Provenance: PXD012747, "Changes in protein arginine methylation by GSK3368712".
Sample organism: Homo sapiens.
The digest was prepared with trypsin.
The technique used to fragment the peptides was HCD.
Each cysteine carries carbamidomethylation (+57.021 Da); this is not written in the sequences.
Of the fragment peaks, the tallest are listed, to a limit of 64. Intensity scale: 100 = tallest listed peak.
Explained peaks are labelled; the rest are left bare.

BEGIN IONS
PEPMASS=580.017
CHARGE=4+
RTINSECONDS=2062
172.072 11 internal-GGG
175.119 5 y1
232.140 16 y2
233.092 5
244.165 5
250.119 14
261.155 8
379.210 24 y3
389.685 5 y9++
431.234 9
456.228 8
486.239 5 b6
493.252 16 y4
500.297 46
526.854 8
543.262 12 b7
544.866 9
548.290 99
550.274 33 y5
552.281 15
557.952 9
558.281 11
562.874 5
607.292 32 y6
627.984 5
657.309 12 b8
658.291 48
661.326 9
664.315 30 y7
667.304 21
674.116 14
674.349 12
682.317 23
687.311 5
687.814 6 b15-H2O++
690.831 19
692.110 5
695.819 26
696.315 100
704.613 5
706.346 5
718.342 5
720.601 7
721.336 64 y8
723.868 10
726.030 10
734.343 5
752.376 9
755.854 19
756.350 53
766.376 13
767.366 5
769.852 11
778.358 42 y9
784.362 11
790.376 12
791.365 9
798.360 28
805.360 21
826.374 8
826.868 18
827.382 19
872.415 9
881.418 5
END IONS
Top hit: GR(+14.02)GGGSGNFM(+15.99)GRGGNFGGGGGNFGR
P(correct): 98%
PTMs: methylation on R2 and oxidation on M10; Molecular formula: C94H141N37O31S; Calculated mass: 2316.0315 Da; Bonds covered: 12 of 24; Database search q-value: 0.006; Measured neutral mass: 2316.039 Da; Residues the ladder does not order: G1-S6, F9-F16